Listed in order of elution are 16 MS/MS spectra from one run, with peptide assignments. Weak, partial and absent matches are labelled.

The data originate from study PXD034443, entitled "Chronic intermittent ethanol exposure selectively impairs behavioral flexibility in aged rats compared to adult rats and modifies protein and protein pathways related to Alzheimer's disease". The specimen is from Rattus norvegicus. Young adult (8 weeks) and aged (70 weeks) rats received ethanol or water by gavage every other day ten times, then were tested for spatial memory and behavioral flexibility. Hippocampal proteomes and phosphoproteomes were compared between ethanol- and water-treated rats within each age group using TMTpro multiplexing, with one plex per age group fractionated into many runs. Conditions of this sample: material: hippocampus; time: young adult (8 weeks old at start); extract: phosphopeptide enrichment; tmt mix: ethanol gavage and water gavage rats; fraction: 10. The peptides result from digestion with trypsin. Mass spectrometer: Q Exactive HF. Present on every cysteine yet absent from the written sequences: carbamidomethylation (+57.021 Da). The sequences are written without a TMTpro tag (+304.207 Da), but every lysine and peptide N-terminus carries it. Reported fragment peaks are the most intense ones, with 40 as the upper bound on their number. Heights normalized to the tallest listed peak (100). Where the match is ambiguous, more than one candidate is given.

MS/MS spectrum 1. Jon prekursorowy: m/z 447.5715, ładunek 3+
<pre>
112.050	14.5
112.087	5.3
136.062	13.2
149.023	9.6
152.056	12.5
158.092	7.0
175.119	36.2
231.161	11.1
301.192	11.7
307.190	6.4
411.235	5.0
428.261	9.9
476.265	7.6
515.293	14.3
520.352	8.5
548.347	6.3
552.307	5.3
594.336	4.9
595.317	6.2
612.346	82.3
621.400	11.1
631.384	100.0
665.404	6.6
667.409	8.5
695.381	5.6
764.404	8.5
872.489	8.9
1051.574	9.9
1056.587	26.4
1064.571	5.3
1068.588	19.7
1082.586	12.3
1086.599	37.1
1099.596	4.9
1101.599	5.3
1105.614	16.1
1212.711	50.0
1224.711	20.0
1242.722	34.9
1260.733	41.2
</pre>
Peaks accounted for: 112.087 [imm. R-NH3], 158.092 [y1-NH3], 175.119 [y1], 231.161 [b1^2], 411.235 [y4-NH3], 428.261 [y4], 515.293 [y5], 520.352 [a2], 548.347 [b2], 594.336 [y6-H2O], 595.317 [y6-NH3], 612.346 [y6], 631.384 [b3-H3PO4], 695.381 [y7-H3PO4], 872.489 [b6-H3PO4]
ID: RST(ph)PSGPVR
Confidence: 0.98
Other contenders: nothing close
Modifications: phosphorylation on T3
Measured neutral mass: 1339.693 Da
Order taken from the database: G6-V8

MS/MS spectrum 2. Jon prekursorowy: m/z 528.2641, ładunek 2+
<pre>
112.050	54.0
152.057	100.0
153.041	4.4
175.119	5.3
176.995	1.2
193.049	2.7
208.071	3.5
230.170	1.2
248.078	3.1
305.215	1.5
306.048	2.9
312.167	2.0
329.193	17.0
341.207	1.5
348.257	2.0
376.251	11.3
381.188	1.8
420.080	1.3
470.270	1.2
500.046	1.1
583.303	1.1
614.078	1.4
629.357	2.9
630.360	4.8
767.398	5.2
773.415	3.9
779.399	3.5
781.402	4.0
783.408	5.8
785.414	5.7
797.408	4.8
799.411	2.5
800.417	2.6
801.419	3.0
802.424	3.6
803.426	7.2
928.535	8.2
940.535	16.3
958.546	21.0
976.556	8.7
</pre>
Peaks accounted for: 175.119 [y1], 305.215 [tag ion], 312.167 [y3-NH3], 329.193 [y3], 348.257 [a1], 376.251 [b1], 629.357 [b4-H3PO4]
ID: APSS(ph)PGR
Confidence: 0.70
Other contenders: APS(ph)SPGR (0.20)
Measured neutral mass: 1054.514 Da

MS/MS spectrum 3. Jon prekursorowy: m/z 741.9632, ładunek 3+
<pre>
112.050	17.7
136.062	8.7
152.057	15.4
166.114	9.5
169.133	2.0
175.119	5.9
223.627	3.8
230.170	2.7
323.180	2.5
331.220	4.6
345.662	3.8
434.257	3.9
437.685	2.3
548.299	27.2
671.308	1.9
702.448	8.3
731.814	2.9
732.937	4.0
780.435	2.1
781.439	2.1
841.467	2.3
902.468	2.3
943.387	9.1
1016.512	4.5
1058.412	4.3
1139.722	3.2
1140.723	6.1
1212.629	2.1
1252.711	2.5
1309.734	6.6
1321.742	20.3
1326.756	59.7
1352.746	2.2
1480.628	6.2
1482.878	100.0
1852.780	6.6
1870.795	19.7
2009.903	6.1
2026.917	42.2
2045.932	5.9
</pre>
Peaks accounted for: 166.114 [y2^2], 175.119 [y1], 223.627 [y3^2], 331.220 [y2], 345.662 [y5^2], 434.257 [b1], 437.685 [y7-H3PO4^2], 548.299 [b2], 841.467 [b5]
ID: ENPPVEDS(ph)S(ph)DEDDRR
Confidence: 0.90
Other contenders: nothing close
Modifications: phosphorylation on S8 and phosphorylation on S9
Protein's organism: Rattus norvegicus
Measured neutral mass: 2222.868 Da
Order taken from the database: P3-V5, E6-D10, E11-D12

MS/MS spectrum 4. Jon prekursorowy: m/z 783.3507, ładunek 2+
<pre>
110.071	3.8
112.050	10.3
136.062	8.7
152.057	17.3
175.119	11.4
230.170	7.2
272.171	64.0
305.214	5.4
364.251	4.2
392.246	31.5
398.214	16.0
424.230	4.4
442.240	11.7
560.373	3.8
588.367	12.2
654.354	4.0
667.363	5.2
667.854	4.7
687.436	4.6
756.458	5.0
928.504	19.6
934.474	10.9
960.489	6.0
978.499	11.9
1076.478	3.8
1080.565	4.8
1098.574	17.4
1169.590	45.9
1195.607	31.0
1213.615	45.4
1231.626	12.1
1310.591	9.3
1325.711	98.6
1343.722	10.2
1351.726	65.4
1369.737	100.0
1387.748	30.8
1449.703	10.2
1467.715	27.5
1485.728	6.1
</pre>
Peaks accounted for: 175.119 [y1], 272.171 [y2], 305.214 [tag ion], 364.251 [a1], 392.246 [b1], 442.240 [y4-H3PO4], 560.373 [a3], 588.367 [b3], 687.436 [b4], 756.458 [b5-H3PO4], 928.504 [b7-H3PO4], 1076.478 [y10-H3PO4]
ID: SPVVS(ph)GDTS(ph)PR
Confidence: 0.95
Other contenders: nothing close
Modifications: phosphorylation on S5 and phosphorylation on S9
Measured neutral mass: 1564.687 Da
Order taken from the database: P2-V3, S5-S9

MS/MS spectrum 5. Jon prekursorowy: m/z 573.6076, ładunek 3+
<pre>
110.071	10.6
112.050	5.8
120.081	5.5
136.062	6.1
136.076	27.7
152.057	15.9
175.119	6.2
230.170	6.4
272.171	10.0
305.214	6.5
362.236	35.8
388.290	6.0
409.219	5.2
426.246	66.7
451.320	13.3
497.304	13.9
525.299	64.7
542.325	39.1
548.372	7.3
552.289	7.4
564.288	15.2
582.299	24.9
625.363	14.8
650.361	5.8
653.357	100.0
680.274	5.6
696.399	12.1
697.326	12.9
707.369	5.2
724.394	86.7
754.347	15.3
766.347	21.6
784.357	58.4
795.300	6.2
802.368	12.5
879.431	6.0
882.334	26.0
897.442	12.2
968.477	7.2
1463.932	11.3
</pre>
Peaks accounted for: 136.076 [imm. Y], 175.119 [y1], 272.171 [y2], 305.214 [tag ion], 362.236 [b1], 409.219 [y4-NH3], 426.246 [y4], 497.304 [a2], 525.299 [b2], 582.299 [y6-H3PO4], 625.363 [a3], 653.357 [b3], 680.274 [y6], 696.399 [a4], 697.326 [y7-H3PO4], 707.369 [b4-NH3], 724.394 [b4], 784.357 [y8-H3PO4], 795.300 [y7], 882.334 [y8], 897.442 [y9-H3PO4], 968.477 [y10-H3PO4]
ID: GYQALSDSS(ph)PGPR
Confidence: 0.80
Other contenders: GYQALSDS(ph)SPGPR (0.15)
Protein's organism: Rattus norvegicus
Measured neutral mass: 1717.801 Da

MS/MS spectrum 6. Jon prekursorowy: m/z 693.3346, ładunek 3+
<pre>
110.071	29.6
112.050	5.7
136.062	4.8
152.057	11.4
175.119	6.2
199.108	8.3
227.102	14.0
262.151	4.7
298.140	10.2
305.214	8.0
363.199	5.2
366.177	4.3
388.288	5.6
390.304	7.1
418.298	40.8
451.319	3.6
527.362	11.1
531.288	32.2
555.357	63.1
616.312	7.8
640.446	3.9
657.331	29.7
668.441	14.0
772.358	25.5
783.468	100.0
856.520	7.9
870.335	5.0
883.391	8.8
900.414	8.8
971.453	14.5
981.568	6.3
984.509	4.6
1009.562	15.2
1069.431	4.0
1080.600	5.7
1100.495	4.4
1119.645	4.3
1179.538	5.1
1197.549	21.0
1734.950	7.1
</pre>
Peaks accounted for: 110.071 [imm. H], 175.119 [y1], 199.108 [int. PE-CO], 227.102 [int. PE], 262.151 [y2], 298.140 [int. PEA], 305.214 [tag ion], 363.199 [y3], 366.177 [int. HID], 390.304 [a1], 418.298 [b1], 527.362 [a2], 531.288 [y5], 555.357 [b2], 640.446 [a3], 657.331 [y7-H3PO4], 668.441 [b3], 772.358 [y8-H3PO4], 783.468 [b4], 870.335 [y8], 900.414 [y9-H3PO4], 971.453 [y10-H3PO4], 981.568 [a6], 1009.562 [b6], 1069.431 [y10], 1080.600 [b7], 1100.495 [y11-H3PO4], 1197.549 [y12-H3PO4]
ID: IHIDPEAQDGS(ph)PATSR
Confidence: 0.99
Other contenders: nothing close
Modifications: phosphorylation on S11
Protein's organism: Rattus norvegicus
Measured neutral mass: 2076.982 Da
Order taken from the database: P5-E6, D9-S11, P12-A13

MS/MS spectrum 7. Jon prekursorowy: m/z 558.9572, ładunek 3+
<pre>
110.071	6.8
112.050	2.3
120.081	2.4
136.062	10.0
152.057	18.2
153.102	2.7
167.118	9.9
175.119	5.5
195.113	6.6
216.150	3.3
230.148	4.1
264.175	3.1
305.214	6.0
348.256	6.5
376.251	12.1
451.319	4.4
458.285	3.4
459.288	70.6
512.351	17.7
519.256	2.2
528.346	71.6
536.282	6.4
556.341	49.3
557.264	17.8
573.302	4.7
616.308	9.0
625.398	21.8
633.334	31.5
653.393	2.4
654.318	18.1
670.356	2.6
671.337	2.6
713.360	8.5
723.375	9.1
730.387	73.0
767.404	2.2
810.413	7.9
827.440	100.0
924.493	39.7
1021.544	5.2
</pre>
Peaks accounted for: 167.118 [int. PP-CO], 175.119 [y1], 195.113 [int. PP], 305.214 [tag ion], 348.256 [a1], 376.251 [b1], 459.288 [b2-H3PO4], 519.256 [y4-NH3], 536.282 [y4], 556.341 [b3-H3PO4], 557.264 [b2], 616.308 [y5-NH3], 633.334 [y5], 653.393 [b4-H3PO4], 654.318 [b3], 713.360 [y6-NH3], 730.387 [y6], 810.413 [y7-NH3], 827.440 [y7], 924.493 [y8], 1021.544 [y9]
ID: AT(ph)PPPPPPPTYR
Confidence: 0.99
Other contenders: nothing close
Modifications: phosphorylation on T2
Measured neutral mass: 1673.850 Da
Order taken from the database: P9-Y11

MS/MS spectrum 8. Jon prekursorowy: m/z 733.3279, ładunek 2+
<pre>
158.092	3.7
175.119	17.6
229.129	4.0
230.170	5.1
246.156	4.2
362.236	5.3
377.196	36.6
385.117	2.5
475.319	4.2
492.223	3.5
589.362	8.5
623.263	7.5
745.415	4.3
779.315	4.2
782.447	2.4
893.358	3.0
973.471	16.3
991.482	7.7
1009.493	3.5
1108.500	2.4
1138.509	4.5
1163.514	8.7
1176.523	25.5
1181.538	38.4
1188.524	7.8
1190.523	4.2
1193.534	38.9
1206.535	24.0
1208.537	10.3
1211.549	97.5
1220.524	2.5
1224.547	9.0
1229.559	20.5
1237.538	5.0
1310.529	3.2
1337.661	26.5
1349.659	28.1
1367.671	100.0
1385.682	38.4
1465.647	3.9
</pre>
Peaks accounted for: 158.092 [y1-NH3], 175.119 [y1], 229.129 [y2-NH3], 246.156 [y2], 362.236 [b1], 377.196 [y3], 475.319 [b2], 492.223 [y4], 589.362 [b3], 623.263 [y5], 745.415 [b5-H3PO4], 779.315 [y7-H3PO4], 893.358 [y8-H3PO4], 991.482 [b7-H3PO4], 1465.647 [prec]
ID: GLNSS(ph)MDMAR
Confidence: 0.60
Other contenders: GLNS(ph)SMDMAR (0.40)
Protein's organism: Rattus norvegicus
Measured neutral mass: 1464.641 Da

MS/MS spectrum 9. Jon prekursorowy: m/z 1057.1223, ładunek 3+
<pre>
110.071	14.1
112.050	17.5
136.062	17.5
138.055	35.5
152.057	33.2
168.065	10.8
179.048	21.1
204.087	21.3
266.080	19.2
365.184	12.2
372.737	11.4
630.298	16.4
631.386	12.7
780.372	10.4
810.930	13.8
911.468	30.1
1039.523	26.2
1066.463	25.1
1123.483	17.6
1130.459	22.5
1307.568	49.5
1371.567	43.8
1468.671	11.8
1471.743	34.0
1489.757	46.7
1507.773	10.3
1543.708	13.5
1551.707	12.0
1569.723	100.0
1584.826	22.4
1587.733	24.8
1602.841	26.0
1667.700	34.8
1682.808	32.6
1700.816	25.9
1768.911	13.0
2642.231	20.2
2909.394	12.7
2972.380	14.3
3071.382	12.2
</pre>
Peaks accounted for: 110.071 [imm. H], 179.048 [y1], 266.080 [y2], 365.184 [b3^2], 372.737 [b4-H3PO4^2], 631.386 [b3-H3PO4], 911.468 [b5-H3PO4], 1039.523 [b6-H3PO4], 1066.463 [y10-CH4SO], 1123.483 [y11-CH4SO], 1130.459 [y10], 1307.568 [y13-CH4SO], 1371.567 [y13], 1587.733 [b12-H3PO4], 1667.700 [b12-H2O], 1700.816 [b13-H3PO4]
ID: S(ph)RTLS(ph)QSSESGTLPSGPPGHTM(ox)EVSC
Confidence: 0.55
Other contenders: SRT(ph)LS(ph)QSSESGTLPSGPPGHTM(ox)EVSC (0.25)
Measured neutral mass: 3168.345 Da

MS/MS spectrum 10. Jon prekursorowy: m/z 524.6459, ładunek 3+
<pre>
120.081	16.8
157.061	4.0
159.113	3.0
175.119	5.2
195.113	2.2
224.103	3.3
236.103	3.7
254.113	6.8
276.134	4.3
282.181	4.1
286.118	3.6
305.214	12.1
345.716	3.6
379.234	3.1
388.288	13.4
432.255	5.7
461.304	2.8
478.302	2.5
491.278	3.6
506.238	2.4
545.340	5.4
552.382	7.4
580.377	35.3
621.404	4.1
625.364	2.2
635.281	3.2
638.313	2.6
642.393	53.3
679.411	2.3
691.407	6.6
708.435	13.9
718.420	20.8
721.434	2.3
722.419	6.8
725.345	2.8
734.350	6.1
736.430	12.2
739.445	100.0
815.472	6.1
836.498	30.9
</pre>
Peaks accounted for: 120.081 [imm. F], 175.119 [y1], 195.113 [int. PP], 305.214 [tag ion], 642.393 [b3], 718.420 [y6-H2O], 721.434 [b4-H2O], 736.430 [y6], 739.445 [b4], 815.472 [y7-H2O], 836.498 [b5]
ID: LSHPPLFTTVR
Confidence: 0.55
Other contenders: nothing close
Measured neutral mass: 1570.916 Da
Probably co-isolated: EGM(ox)SIVEAMER, 3+, precursor 524.60. Ions: 491.278 [b2], 506.238 [y4], 635.281 [y5], 638.313 [b3], 725.345 [b4], 734.350 [y6]

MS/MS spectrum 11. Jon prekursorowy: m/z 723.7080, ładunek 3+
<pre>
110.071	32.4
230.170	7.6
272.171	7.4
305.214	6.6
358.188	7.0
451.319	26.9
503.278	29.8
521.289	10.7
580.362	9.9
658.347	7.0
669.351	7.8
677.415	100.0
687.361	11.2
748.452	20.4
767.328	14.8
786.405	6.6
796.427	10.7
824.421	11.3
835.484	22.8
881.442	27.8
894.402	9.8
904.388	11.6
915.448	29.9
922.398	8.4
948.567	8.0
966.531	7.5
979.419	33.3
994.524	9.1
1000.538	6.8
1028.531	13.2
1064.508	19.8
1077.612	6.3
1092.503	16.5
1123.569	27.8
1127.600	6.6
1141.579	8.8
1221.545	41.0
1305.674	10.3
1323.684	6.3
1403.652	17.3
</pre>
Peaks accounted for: 110.071 [imm. H], 305.214 [tag ion], 451.319 [y1], 503.278 [b2-H3PO4], 580.362 [y2], 677.415 [y3], 687.361 [b4-H3PO4], 748.452 [y4], 767.328 [b4-H2O], 824.421 [b5-H3PO4], 835.484 [y5], 881.442 [b6-H3PO4], 894.402 [a5], 904.388 [b5-H2O], 922.398 [b5], 948.567 [y6], 979.419 [b6], 994.524 [b7-H3PO4], 1064.508 [a7], 1077.612 [y7], 1092.503 [b7], 1123.569 [b8-H3PO4], 1221.545 [b8], 1323.684 [b10-H3PO4], 1403.652 [b10-H2O]
ID: ES(ph)PSHGLELSAPEK
Confidence: 0.85
Other contenders: ESPS(ph)HGLELSAPEK (0.10)
Modifications: phosphorylation on S2
Protein's organism: Rattus norvegicus
Measured neutral mass: 2168.102 Da
Order taken from the database: E1-H5

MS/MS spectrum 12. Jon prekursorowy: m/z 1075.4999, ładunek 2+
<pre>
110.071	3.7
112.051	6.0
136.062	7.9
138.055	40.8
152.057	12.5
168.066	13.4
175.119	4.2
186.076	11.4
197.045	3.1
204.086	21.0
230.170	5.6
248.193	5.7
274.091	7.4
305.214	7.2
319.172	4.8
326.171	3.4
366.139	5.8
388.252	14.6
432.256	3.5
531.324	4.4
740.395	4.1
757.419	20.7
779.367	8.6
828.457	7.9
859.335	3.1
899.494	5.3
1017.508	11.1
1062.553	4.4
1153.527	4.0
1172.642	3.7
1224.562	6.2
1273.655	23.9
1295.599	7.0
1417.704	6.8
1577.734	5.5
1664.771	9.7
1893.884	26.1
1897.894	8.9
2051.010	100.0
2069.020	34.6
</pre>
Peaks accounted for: 175.119 [y1], 305.214 [tag ion], 319.172 [y3], 326.171 [int. PEV], 432.256 [y4], 531.324 [y5], 740.395 [y7-NH3], 757.419 [y7], 779.367 [b5-H3PO4], 828.457 [y8], 859.335 [b5-H2O], 899.494 [y9], 1062.553 [y10], 1153.527 [b8-H3PO4], 1224.562 [b9-H3PO4], 1273.655 [y12], 1295.599 [b10-H3PO4], 1417.704 [y14], 1577.734 [y15], 1664.771 [y16]
ID: T(ph)SCGSPNYAAPEVISGR
Confidence: 0.98
Other contenders: nothing close
Modifications: phosphorylation on T1
Measured neutral mass: 2148.985 Da
Order taken from the database: G4-S5, P6-N7, P11-E12, S15-G16

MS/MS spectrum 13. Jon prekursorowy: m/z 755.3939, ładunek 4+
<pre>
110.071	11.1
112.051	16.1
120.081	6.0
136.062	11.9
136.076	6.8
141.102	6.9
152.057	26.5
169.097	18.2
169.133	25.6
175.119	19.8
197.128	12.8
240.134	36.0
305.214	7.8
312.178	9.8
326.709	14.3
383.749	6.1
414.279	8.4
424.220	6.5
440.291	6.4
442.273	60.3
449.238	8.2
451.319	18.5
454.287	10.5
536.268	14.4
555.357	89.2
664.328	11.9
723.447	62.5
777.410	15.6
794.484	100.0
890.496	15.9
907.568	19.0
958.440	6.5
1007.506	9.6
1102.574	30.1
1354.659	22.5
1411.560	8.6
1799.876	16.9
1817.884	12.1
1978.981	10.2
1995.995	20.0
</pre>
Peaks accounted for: 110.071 [imm. H], 141.102 [int. PA-CO], 169.097 [int. PA], 169.133 [int. PV-CO], 175.119 [y1], 197.128 [int. PV], 240.134 [int. PAA], 305.214 [tag ion], 312.178 [y2], 326.709 [b3^2], 414.279 [a1], 442.273 [b1], 449.238 [y3], 454.287 [b6^2], 536.268 [y4], 555.357 [b2], 664.328 [y5], 723.447 [b4], 777.410 [y6], 794.484 [b5], 890.496 [y7], 907.568 [b6], 958.440 [y17^2], 1102.574 [y9], 1817.884 [y17-H3PO4]
ID: HIPAALPVSGTLSS(ph)SNPDLLQSHHR
Confidence: 0.25
Other contenders: HIPAALPVSGTLSSS(ph)NPDLLQSHHR (0.25); HIPAALPVSGTLS(ph)SSNPDLLQSHHR (0.25); HIPAALPVS(ph)GTLSSSNPDLLQSHHR (0.15)
Protein's organism: Rattus norvegicus
Measured neutral mass: 3017.546 Da

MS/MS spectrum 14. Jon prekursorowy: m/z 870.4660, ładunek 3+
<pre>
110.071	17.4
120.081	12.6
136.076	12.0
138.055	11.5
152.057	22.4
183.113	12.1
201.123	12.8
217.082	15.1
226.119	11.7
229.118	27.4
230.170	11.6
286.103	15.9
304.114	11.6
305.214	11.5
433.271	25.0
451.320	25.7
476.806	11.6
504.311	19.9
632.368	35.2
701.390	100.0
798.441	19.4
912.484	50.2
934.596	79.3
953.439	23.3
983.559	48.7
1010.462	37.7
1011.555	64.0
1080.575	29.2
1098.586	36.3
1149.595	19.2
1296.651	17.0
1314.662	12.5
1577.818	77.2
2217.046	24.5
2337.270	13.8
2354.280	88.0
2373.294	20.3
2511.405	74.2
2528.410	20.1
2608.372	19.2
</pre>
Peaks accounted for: 136.076 [imm. Y], 305.214 [tag ion], 934.596 [b3-H3PO4], 1577.818 [y14], 2337.270 [b16-H3PO4]
ID: KQS(ph)PPSSLEIYQTLSSR
Confidence: 0.20
Other contenders: KQSPPSSLEIY(ph)QTLSSR (0.15); KQSPPSSLEIYQTLS(ph)SR (0.05)
Measured neutral mass: 2608.376 Da

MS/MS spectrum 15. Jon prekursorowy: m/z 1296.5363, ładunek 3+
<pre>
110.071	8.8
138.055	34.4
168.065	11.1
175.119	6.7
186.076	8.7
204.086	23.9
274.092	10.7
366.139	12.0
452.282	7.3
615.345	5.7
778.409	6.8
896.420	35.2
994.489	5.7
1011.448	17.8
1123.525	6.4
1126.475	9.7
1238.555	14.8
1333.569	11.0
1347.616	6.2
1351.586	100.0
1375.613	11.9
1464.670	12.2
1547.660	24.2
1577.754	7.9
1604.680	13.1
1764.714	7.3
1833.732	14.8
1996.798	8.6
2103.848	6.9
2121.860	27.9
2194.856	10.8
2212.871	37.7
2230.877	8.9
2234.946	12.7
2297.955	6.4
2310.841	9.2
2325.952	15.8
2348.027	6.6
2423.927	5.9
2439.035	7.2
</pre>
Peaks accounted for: 110.071 [imm. H], 175.119 [y1], 452.282 [b1], 615.345 [b2], 778.409 [b3], 896.420 [y10], 994.489 [b5], 1011.448 [y11], 1123.525 [b6], 1126.475 [y12], 1238.555 [b7], 1333.569 [y14-H2O], 1347.616 [a8], 1351.586 [y14], 1375.613 [b8], 1464.670 [y15], 1547.660 [b10], 1577.754 [y16], 1604.680 [b11], 1764.714 [b12], 1833.732 [b13-H3PO4], 1996.798 [b14-H3PO4], 2212.871 [b16-H3PO4], 2310.841 [b16], 2325.952 [b17-H3PO4], 2423.927 [b17], 2439.035 [b18-H3PO4]
ID: FYYSEEDHGDGCS(ph)YTDLLPQDDGGGGGYSSVR
Confidence: 0.90
Other contenders: FYYSEEDHGDGCSYT(ph)DLLPQDDGGGGGYSSVR (0.10)
Modifications: phosphorylation on S13
Protein's organism: Rattus norvegicus
Measured neutral mass: 3886.587 Da
Order taken from the database: S4-E5, G9-D10, S13-D16, P19-Q20, G23-V31

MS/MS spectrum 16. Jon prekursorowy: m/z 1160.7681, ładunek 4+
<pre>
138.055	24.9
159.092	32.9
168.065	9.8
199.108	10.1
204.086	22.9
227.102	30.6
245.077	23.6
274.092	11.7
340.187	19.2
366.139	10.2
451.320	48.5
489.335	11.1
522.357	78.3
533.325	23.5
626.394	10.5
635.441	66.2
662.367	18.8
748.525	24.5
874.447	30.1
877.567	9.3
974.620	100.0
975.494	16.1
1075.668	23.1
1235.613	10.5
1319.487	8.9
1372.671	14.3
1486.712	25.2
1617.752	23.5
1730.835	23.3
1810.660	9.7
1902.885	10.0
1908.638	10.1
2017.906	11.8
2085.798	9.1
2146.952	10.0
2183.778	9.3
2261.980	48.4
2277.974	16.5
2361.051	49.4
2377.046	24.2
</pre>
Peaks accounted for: 199.108 [int. TP], 227.102 [int. EP], 245.077 [int. DE], 340.187 [int. PEI], 451.320 [y1], 522.357 [y2], 533.325 [b2], 635.441 [y3], 662.367 [b3], 748.525 [y4], 874.447 [b5], 877.567 [y5], 974.620 [y6], 975.494 [b6], 1075.668 [y7], 1235.613 [b8], 1372.671 [b9], 1486.712 [b10], 1617.752 [b11], 1730.835 [b12], 1902.885 [b14], 2017.906 [b15], 2146.952 [b16], 2261.980 [b17], 2361.051 [b18]
ID: IDEPDTPYHNMIGDDEDVCSDS(ph)EGNEVM(ox)TPEILAK
Confidence: 0.50
Other contenders: IDEPDTPYHNMIGDDEDVCS(ph)DSEGNEVM(ox)TPEILAK (0.45)
Protein's organism: Rattus norvegicus
Measured neutral mass: 4639.043 Da